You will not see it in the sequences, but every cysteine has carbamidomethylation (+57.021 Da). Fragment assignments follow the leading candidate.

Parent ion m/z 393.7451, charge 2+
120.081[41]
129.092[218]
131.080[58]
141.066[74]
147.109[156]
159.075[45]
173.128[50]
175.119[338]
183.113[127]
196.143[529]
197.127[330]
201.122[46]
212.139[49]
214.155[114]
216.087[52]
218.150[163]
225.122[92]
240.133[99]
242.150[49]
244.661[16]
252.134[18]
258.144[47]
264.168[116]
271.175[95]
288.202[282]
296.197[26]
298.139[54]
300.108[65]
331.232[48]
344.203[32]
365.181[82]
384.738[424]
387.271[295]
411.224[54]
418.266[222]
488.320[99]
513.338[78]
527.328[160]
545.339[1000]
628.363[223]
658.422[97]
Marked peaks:
y1: 175.119
y2: 288.202
y4: 488.320
y4 2+: 244.661
y5: 545.339
y6: 658.422
b2: 242.150
y5-H2O: 527.328
y5-H2O 2+: 264.168
b2-NH3: 225.122
a2: 214.155
a3: 271.175
prec-H2O 2+: 384.738
internal-SL-CO: 173.128
internal-SL-H2O: 183.113
internal-SL: 201.122
internal-LGS-H2O: 240.133
internal-LGS: 258.144
Peptide call: QLGSLLR
Chance of being right: 98%
Modifications: none
Precursor error: -0.4 ppm
Cleavages seen: 5 of 6
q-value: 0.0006
Neutral mass: 785.476 Da
Residues whose order the peaks leave open: S4-L5

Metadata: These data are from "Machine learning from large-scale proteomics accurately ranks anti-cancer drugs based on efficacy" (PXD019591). Taxon: Homo sapiens. Urea lysis, trypsin digestion, Oasis HLB desalting, TiO2 phosphopeptide enrichment; LC-MS/MS on Dionex UltiMate 3000 with Q Exactive Plus, 60 min gradient, data-dependent HCD acquisition. Proteolytic enzyme: trypsin. Which instrument? Q Exactive Plus.